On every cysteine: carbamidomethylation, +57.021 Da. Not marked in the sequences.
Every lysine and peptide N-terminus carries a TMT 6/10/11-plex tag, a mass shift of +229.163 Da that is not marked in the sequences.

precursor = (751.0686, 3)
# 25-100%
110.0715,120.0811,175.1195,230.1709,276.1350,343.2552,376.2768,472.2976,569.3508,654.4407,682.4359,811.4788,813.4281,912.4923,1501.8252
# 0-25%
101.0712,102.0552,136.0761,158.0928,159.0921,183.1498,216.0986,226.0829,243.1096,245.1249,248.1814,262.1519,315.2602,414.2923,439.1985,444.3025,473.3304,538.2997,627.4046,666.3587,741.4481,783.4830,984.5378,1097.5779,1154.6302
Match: LEPIETNQNAVFQYISR (99%)
Mods: only the fixed ones; Mass error: -0.3 ppm; Protein: Zinc finger protein 800 (ZNF800, Q2TB10); Residues: 133-149; Organism: Homo sapiens; Residues the ladder does not order: T6-Q8, N9-A10, Y14-I15
Assigned peaks:
ion	m/z
y1 +R	175.1195
y2 +S	262.1519
y4 +YI	538.2997
y5 +Q	666.3587
y6 +F	813.4281
y7 +V	912.4923
y9 +NA	1097.5779
b1 +L	343.2552
b2 +E	472.2976
b3 +P	569.3508
b4 +I	682.4359
b5 +E	811.4788
b8 +TNQ	1154.6302
y1-NH3	158.0928
y2-NH3	245.1249
a1	315.2602
a2	444.3025
a4	654.4407
a5	783.4830
int. TN	216.0986
int. NQ	243.1096
int. FQ	276.1350
int. FQY	439.1985
Imm-Q	101.0712
Imm-E	102.0552
Imm-F	120.0811
Imm-Y	136.0761
whole tag	230.1709

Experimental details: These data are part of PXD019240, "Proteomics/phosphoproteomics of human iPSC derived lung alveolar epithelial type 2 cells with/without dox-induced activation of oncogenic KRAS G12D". Species: Homo sapiens. The sample: strain: iPSC line with NKX2-1 GFP and SFTPC tdTomato reporters; material: iPSC-derived alveolar epithelial type 2 cells; genotype: doxycycline-inducible KRAS G12D in AAVS1; extract: whole proteome; tmt mix: doxycycline vs vehicle. The peptides come from proteins digested with trypsin. Analysis was carried out on Q Exactive HF-X. Fragment peaks have been charge-reduced to 1+ wherever their charge could be determined.